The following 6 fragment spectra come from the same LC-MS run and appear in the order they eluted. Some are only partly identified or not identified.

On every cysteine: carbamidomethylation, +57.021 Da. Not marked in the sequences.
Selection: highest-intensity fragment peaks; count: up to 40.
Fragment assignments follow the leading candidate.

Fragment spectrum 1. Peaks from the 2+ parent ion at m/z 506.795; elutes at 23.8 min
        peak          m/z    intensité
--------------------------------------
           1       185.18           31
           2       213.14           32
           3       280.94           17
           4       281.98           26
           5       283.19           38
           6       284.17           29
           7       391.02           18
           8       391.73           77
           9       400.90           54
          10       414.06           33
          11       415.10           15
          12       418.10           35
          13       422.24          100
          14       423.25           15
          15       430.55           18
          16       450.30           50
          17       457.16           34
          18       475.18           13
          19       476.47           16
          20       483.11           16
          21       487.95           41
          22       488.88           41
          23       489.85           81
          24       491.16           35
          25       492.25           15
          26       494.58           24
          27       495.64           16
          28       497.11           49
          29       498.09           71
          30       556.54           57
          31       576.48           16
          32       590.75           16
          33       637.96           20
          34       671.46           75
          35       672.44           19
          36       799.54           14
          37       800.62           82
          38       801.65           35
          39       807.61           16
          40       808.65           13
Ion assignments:
| m/z | ion |
|---|---|
| 185.18 | a2 |
| 213.14 | b2 |
| 400.90 | y7²⁺ |
| 422.24 | y4 |
| 423.25 | y4 13C |
| 450.30 | y8²⁺ |
| 457.16 | b4 |
| 498.09 | precursor-H2O²⁺ |
| 556.54 | y5 |
| 671.46 | y6 |
| 672.44 | y6 13C |
| 800.62 | y7 |
| 801.65 | y7 13C |
What it could be: {"LVEDK[Label:13C(6)]PGSR[Label:13C(6)]": "99%"}
Theoretical neutral mass: 1011.5752 Da
Order not shown by the fragments: P6-R9

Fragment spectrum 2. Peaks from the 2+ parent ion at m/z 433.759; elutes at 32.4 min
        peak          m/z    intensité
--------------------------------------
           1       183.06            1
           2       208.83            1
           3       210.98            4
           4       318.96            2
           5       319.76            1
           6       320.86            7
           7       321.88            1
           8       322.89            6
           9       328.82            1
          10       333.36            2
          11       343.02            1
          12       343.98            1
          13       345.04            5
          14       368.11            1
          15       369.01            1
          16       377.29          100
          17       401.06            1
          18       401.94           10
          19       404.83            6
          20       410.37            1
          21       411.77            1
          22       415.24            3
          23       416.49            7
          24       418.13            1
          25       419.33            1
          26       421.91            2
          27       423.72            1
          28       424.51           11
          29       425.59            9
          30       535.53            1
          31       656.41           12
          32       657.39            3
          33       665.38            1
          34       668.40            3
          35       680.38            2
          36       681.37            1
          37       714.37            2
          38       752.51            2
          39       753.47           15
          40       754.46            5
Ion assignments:
| m/z | ion |
|---|---|
| 377.29 | y7²⁺ |
| 424.51 | precursor-H2O²⁺ |
| 656.41 | y6 |
| 657.39 | y6 13C |
| 714.37 | b7 |
| 753.47 | y7 |
| 754.46 | y7 13C |
What it could be: {"IPAM[Oxidation]TIAK[Label:13C(6)]": "25%"}

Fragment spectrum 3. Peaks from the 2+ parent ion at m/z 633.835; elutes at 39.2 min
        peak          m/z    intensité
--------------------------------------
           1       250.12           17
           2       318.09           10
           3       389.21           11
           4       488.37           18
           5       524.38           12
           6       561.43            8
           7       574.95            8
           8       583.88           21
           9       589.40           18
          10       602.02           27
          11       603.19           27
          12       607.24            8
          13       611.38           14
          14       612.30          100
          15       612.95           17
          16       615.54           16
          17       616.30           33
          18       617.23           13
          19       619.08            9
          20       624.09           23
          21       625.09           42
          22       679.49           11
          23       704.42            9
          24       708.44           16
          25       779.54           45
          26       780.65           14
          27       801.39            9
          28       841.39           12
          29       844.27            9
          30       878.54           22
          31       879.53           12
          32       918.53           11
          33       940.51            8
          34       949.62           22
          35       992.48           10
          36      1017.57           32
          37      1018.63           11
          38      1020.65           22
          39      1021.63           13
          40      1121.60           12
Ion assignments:
| m/z | ion |
|---|---|
| 250.12 | y2 |
| 318.09 | b3 |
| 389.21 | b4 |
| 488.37 | b5 |
| 625.09 | precursor-H2O²⁺ |
| 708.44 | y6 |
| 779.54 | y7 |
| 780.65 | y7 13C |
| 878.54 | y8 |
| 879.53 | y8 13C |
| 918.53 | b9 |
| 949.62 | y9 |
| 1017.57 | b10 |
| 1018.63 | b10 13C |
| 1020.65 | y10 |
| 1021.63 | y10 13C |
What it could be: {"M[Oxidation]VAAVACAQVPK[Label:13C(6)]": "99%"}
Theoretical neutral mass: 1265.6567 Da
Order not shown by the fragments: M1-V2, C7-Q9, P11-K12

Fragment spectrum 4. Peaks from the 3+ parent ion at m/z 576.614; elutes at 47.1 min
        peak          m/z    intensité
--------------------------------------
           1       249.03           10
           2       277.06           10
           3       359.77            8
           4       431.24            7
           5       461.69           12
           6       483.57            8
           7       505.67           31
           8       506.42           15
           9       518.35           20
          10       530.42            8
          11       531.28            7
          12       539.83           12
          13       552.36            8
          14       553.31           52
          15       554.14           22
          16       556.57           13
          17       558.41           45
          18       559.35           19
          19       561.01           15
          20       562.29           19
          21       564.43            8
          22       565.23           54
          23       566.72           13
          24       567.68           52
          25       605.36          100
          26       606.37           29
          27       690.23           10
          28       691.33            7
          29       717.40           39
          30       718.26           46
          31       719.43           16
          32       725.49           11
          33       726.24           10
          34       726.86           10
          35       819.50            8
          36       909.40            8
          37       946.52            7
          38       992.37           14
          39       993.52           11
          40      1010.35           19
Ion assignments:
| m/z | ion |
|---|---|
| 249.03 | a2 |
| 277.06 | b2 |
| 359.77 | y6²⁺ |
| 431.24 | y3 |
| 505.67 | b8²⁺ |
| 518.35 | y4 |
| 552.36 | b4 |
| 553.31 | b9-H2O²⁺ |
| 562.29 | b9²⁺ |
| 605.36 | y5 |
| 606.37 | y5 13C |
| 717.40 | y12-H2O²⁺ |
| 718.26 | y6 |
| 719.43 | y6 13C |
| 819.50 | y7 |
| 909.40 | b7 |
| 992.37 | b8-H2O |
| 993.52 | b8-H2O 13C |
| 1010.35 | b8 |
What it could be: {"YICDNQDTISSK[Carbamyl]LK": "90%"}
Theoretical neutral mass: 1726.8196 Da
Order not shown by the fragments: Y1-I2, C3-D4, N5-D7, K12-K14

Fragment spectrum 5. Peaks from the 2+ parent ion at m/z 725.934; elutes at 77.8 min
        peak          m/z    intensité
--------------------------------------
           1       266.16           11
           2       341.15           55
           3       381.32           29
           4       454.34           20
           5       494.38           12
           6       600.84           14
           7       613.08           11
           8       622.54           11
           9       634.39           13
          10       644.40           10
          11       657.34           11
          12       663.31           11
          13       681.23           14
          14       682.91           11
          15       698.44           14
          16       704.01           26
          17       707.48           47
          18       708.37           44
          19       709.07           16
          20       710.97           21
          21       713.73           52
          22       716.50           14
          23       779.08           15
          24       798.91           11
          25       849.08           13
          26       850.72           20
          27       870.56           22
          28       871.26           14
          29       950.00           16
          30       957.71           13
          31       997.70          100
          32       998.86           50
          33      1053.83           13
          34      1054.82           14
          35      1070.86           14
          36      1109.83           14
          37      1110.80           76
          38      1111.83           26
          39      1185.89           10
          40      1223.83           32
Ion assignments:
| m/z | ion |
|---|---|
| 266.16 | y2 |
| 341.15 | b3 |
| 381.32 | y3 |
| 454.34 | b4 |
| 494.38 | y4 |
| 850.72 | y7 |
| 957.71 | b8 |
| 997.70 | y8 |
| 998.86 | y8 13C |
| 1053.83 | b9-NH3 |
| 1070.86 | b9 |
| 1110.80 | y9 |
| 1111.83 | y9 13C |
| 1185.89 | b10 |
| 1223.83 | y10 |
What it could be: {"NLLIFENLIDLK[Label:13C(6)]": "99%"}
Theoretical neutral mass: 1449.8538 Da
Order not shown by the fragments: N1-L2, E6-L8, L11-K12

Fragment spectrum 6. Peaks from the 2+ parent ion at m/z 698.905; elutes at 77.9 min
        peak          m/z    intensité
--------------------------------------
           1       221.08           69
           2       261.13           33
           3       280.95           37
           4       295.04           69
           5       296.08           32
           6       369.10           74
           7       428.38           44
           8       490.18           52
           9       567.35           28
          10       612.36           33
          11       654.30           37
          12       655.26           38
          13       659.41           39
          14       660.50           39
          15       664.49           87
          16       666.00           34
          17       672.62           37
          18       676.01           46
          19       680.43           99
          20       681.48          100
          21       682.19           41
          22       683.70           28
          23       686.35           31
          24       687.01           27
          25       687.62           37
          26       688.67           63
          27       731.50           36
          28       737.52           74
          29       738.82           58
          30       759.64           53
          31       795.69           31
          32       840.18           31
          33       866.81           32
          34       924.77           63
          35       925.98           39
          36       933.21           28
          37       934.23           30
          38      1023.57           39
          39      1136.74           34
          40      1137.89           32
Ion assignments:
| m/z | ion |
|---|---|
| 261.13 | b2 |
| 567.35 | y5 |
| 680.43 | y6 |
| 795.69 | y7 |
| 924.77 | y8 |
| 1023.57 | y9 |
| 1136.74 | y10 |
What it could be: {"LFLVEDLVDSLK[Label:13C(6)]": "90%"}
Theoretical neutral mass: 1395.7957 Da
Order not shown by the fragments: L1-F2, V8-K12

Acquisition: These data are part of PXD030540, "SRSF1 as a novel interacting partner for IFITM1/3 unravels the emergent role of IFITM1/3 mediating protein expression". Species sampled: Homo sapiens. Sample conditions: strain: SiHa; material: cell lysate streptavidin pull-down eluate; time: 24 h after transfection; extract: streptavidin affinity purification; silac mix: SBP-IFITM1 pull-down vs SBP-empty vector pull-down. Cleaved with trypsin. Spectra were acquired by CID fragmentation; the instrument was LTQ Orbitrap Elite. Expect fragment mass errors of up to 0.5 m/z.